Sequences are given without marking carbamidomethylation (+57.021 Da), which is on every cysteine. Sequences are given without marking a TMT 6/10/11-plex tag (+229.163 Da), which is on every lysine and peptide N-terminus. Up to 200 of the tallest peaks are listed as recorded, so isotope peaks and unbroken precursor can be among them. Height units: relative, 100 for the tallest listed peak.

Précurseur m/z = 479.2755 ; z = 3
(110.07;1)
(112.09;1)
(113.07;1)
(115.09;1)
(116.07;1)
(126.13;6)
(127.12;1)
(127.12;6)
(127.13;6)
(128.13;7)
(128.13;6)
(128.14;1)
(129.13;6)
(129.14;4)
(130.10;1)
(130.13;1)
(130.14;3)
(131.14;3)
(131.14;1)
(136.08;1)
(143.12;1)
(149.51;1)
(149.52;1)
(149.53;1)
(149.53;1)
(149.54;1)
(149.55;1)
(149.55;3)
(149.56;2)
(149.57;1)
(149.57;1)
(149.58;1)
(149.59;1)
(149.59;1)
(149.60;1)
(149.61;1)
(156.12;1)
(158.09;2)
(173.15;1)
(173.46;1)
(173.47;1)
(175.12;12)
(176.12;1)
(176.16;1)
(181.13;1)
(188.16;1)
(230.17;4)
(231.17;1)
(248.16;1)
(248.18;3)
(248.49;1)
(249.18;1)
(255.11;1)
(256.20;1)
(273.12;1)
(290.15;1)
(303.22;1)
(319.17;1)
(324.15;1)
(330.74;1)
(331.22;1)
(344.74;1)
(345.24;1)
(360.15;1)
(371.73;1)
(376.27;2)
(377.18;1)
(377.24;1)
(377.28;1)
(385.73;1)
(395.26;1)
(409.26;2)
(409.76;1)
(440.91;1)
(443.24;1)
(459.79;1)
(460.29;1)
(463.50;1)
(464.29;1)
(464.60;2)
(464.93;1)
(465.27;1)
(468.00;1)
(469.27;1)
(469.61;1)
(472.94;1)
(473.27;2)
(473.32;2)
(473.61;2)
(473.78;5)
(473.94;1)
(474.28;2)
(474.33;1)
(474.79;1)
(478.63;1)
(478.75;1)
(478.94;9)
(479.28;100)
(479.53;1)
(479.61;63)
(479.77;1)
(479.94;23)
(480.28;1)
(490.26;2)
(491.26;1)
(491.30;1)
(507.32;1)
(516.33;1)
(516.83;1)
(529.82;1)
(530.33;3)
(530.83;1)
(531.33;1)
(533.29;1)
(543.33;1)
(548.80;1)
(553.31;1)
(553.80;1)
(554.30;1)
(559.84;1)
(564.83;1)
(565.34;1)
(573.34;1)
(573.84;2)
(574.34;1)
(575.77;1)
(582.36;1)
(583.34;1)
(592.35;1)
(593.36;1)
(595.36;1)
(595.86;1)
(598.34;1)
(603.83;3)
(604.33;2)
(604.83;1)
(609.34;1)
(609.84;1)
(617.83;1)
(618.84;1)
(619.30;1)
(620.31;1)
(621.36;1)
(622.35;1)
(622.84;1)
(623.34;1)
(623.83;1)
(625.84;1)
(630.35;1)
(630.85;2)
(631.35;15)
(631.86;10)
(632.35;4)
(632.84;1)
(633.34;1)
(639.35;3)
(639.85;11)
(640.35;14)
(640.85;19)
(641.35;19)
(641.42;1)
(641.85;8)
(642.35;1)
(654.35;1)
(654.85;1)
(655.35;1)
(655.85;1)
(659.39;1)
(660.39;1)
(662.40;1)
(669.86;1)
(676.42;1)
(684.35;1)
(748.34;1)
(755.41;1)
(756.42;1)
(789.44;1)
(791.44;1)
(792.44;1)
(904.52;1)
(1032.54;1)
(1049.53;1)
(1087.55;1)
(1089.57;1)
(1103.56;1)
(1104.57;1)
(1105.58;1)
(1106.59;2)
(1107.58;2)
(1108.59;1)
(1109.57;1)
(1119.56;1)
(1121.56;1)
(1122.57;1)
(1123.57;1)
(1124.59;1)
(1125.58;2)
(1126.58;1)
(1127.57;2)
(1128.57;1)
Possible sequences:
- TKEELSDR: 99%
Formula: C55[13C]8H108N14[15N]2O21
Calculated mass: 1434.8084 Da
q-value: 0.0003
Organism: Chaetomium thermophilum
Precursor neutral mass: 1434.805 Da
Order taken from the database: none
Ion assignments: 175.12: y(1) +R, 290.15: y(2) +D, 377.18: y(3) +S, 490.26: y(4) +L, 619.30: y(5) +E, 748.34: y(6) +E, 553.31: y(7)(2+) +K, 331.22: b(1) +T, 344.74: b(2)(2+) +K, 409.26: b(3)(2+) +E, 473.78: b(4)(2+) +E, 530.33: b(5)(2+) +L, 573.84: b(6)(2+) +S, 631.35: b(7)(2+) +D, 158.09: y(1)-NH3, 273.12: y(2)-NH3, 360.15: y(3)-NH3, 564.83: b(6)-H2O(2+), 622.35: b(7)-H2O(2+), 622.84: b(7)-NH3(2+), 303.22: a(1), 473.27: p-H2O(3+), 479.28: p(3+), 112.09: Imm-R-NH3, 230.17: whole tag, 126.13: reporter, 127.12: reporter, 127.12: reporter, 127.13: reporter, 128.13: reporter, 128.13: reporter, 128.14: reporter, 129.13: reporter, 129.14: reporter, 130.13: reporter, 130.14: reporter, 131.14: reporter, 131.14: reporter, 176.12: y(1) iso1, 231.17: whole tag iso1, 345.24: b(2)(2+) iso1, 409.76: b(3)(2+) iso1, 473.61: p-H2O(3+) iso1, 473.94: p-H2O(3+) iso2, 474.28: b(4)(2+) iso1, 474.79: b(4)(2+) iso2, 479.61: p(3+) iso1, 479.94: p(3+) iso2, 480.28: p(3+) iso3, 491.26: y(4) iso1, 530.83: b(5)(2+) iso1, 531.33: b(5)(2+) iso2, 553.80: y(7)(2+) iso1, 565.34: b(6)-H2O(2+) iso1, 574.34: b(6)(2+) iso1, 620.31: y(5) iso1, 631.86: b(7)(2+) iso1

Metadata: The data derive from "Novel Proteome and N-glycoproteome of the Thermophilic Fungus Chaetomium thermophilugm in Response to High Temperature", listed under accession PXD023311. Sample from Thermochaetoides thermophila. Digestion: trypsin. Fragmentation by HCD; spectra measured on Q Exactive Plus.